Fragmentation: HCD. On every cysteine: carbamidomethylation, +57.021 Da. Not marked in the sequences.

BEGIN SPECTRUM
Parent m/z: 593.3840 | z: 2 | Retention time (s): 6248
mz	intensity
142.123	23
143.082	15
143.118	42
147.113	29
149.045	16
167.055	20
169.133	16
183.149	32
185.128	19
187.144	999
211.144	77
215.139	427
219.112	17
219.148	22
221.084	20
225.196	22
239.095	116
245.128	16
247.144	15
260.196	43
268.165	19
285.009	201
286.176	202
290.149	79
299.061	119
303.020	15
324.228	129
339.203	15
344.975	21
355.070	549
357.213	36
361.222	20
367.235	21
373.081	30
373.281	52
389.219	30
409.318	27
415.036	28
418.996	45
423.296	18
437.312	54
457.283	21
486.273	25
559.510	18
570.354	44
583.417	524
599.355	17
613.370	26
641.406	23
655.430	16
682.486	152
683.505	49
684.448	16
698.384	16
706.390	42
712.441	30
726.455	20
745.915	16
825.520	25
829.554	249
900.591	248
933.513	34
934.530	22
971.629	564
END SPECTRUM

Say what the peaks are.
* 187.144 = a2
* 971.629 = y9
* 583.417 = y5
* 215.139 = b2
* 829.554 = y7
* 900.591 = y8
* 286.176 = b3
* 682.486 = y6
* 324.228 = internal PLL
* 290.149 = internal AAF
* 211.144 = internal PL
* 437.312 = internal PLLL
* 373.281 = y3
* 260.196 = y2
* 357.213 = b4
* 183.149 = internal PL-CO
* 389.219 = internal AAFV
* 147.113 = y1
* 486.273 = b5-H2O
* 219.148 = internal FV-CO
* 457.283 = internal FVPL
* 185.128 = internal LA
* 268.165 = b3-H2O
* 423.296 = internal VPLL
* 219.112 = internal AF
* 247.144 = internal FV
* 143.082 = internal AA
* 339.203 = b4-H2O

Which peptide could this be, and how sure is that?
TLAAFVPLLLK
Conf.: almost certain
Close rivals: none

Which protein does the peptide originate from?
Condensin complex subunit 1 (NCAPD2, Q15021), residues 1010 to 1020.

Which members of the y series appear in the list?
y1, y2, y3, y5, y6, y7, y8 and y9.